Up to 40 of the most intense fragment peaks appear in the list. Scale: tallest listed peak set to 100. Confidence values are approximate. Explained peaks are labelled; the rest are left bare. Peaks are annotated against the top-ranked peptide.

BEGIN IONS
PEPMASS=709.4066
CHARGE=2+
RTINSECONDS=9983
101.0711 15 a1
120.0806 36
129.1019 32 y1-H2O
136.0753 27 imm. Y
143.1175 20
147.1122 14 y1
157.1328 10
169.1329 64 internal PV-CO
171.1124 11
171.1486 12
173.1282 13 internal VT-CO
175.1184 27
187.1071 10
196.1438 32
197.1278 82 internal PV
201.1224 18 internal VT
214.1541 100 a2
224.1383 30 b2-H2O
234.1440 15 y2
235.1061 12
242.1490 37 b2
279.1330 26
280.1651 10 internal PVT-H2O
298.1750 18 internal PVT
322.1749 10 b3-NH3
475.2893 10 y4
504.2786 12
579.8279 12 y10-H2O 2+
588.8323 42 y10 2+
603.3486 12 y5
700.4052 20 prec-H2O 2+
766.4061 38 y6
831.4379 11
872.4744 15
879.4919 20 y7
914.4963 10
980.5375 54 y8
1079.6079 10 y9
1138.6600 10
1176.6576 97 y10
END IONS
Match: QLPVTLYQIQSK
Conf.: 99%
Calculated mass: 1416.7977 Da; Precursor mass error: +0.7 ppm; Matched intensity: 76%; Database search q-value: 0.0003; Stretches of unproven order: Q1-L2, I9-Q10

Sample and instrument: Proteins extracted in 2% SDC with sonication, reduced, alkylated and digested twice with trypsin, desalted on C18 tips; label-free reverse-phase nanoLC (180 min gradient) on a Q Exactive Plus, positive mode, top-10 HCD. Enzymatic digestion was performed using trypsin. Fragmented using HCD.